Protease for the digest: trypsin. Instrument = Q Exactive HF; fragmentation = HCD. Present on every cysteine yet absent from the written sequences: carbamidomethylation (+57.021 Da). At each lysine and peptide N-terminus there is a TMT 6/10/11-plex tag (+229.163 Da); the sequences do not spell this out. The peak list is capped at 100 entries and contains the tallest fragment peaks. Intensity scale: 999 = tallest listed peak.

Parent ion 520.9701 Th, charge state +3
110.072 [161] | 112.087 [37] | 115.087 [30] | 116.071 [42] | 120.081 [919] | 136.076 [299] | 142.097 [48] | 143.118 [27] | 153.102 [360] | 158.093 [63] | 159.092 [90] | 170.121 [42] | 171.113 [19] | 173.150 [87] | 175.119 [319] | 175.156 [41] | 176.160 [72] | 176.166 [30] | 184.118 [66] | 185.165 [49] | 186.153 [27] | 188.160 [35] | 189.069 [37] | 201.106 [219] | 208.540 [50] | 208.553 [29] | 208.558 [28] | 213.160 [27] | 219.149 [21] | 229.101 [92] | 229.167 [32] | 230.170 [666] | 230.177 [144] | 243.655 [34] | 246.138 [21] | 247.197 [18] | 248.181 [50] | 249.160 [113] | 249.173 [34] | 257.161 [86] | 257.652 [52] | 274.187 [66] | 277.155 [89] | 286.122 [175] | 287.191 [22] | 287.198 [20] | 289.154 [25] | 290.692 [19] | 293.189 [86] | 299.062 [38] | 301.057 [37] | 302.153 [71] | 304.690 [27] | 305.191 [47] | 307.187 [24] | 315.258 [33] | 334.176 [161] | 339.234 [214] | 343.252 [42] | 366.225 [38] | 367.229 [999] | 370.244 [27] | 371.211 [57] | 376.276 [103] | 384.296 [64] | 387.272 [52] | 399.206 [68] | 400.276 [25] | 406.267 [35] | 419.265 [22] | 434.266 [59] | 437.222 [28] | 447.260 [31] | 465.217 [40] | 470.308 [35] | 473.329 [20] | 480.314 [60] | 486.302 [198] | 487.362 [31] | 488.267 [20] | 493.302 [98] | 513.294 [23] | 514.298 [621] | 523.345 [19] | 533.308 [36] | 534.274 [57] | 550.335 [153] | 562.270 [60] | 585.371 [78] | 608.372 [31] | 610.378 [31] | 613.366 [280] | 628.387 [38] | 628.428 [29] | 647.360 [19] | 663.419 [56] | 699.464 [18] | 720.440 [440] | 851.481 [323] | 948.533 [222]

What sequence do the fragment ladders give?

The precursor's neutral mass is 1559.888 Da, given m/z 520.9701 and charge 3+.

y ions: C-terminus first, starting mass water plus a proton (19.018):
y1 175.119: +156.101 = R
y2 274.187: +99.068 = V
y3 387.272: +113.085 = L/I
y4 550.335: +163.063 = Y
y5 663.419: +113.084 = L/I
y6 720.440: +57.021 = G
y7 851.481: +131.041 = M
y8 948.533: +97.052 = P
The whole peptide (MH+) lies 612.36 above the last y ion, matching an open gap

b ladder, read from the N-terminal end, beginning with a proton (1.007):
b1 367.229: +366.222 = H with the terminal +229.16
b2 514.298: +147.069 = F
b3 613.366: +99.068 = V

The match is HFVPMGLYIVR (calculated mass 1559.885 Da). These steps cannot tell L from I.

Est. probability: 99%
Fragment matches: 367.229 is b1, 120.081 is imm(F), 230.170 is cleaved tag, 514.298 is b2, 720.440 is y6, 851.481 is y7, 175.119 is y1, 136.076 is imm(Y), 613.366 is b3, 948.533 is y8, 201.106 is PM-CO internal, 339.234 is a1, 486.302 is a2, 286.122 is PMG internal, 110.072 is imm(H), 334.176 is GLY internal, 550.335 is y4, 249.160 is LY-CO internal, 229.101 is PM internal, 277.155 is LY internal, 257.161 is y2-NH3, 585.371 is a3, 302.153 is MGL internal, 399.206 is PMGL internal, 274.187 is y2, 184.118 is b1++, 158.093 is y1-NH3, 562.270 is PMGLY internal, 663.419 is y5, 387.272 is y3, 257.652 is b2++, 185.165 is IV-CO internal, 465.217 is MGLY internal, 112.087 is imm(R-NH3), 189.069 is MG internal, 533.308 is y4-NH3, 447.260 is GLYI internal, 143.118 is GL-CO internal, 370.244 is y3-NH3, 213.160 is IV internal, 307.187 is b3++, 171.113 is GL internal